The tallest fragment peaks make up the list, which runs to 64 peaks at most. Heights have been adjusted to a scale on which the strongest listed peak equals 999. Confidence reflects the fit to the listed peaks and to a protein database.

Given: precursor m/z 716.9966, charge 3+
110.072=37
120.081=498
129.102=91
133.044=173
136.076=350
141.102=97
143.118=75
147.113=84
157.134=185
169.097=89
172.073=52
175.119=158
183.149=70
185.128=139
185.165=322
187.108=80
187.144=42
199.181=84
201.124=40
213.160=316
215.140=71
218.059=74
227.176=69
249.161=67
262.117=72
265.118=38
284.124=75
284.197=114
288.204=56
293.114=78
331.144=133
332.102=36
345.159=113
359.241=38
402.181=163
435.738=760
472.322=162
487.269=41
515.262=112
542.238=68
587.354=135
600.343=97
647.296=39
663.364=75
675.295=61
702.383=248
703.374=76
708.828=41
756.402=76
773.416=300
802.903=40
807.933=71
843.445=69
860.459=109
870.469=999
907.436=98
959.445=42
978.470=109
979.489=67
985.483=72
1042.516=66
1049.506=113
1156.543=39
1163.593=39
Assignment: ALC(+57.02)GLC(+57.02)GNFNGDPADDLALR
Conf.: 90%
Modified residues: carbamidomethylation on C3 and carbamidomethylation on C6
Molecular formula: C89H141N27O31S2
Calculated mass: 2147.9728 Da
Precursor error: -2.3 ppm
Source protein: IgGFc-binding protein (FCGBP, Q9Y6R7)
Residues: 998-1017
Ion assignments:
120.081: imm(F)
133.044: imm(C(cam))
141.102: PA-CO internal
157.134: a2
169.097: PA internal
172.073: GN internal
175.119: y1
185.128: b2
218.059: C(+57.02)G internal
262.117: NF internal
284.124: DPA internal
288.204: y2
331.144: LC(+57.02)G internal
332.102: C(+57.02)GN internal
345.159: b3
359.241: y3
402.181: b4
435.738: y8^2+
472.322: y4
487.269: a5
515.262: b5
587.354: y5
647.296: a6
675.295: b6
702.383: y6
773.416: y7
870.469: y8
985.483: y9
1042.516: y10

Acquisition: The sample under study is from Homo sapiens. Experimental condition: material: colorectal tissue, microdissected cells (FFPE); clinical group: normal mucosa. Note that fragmentation was by HCD.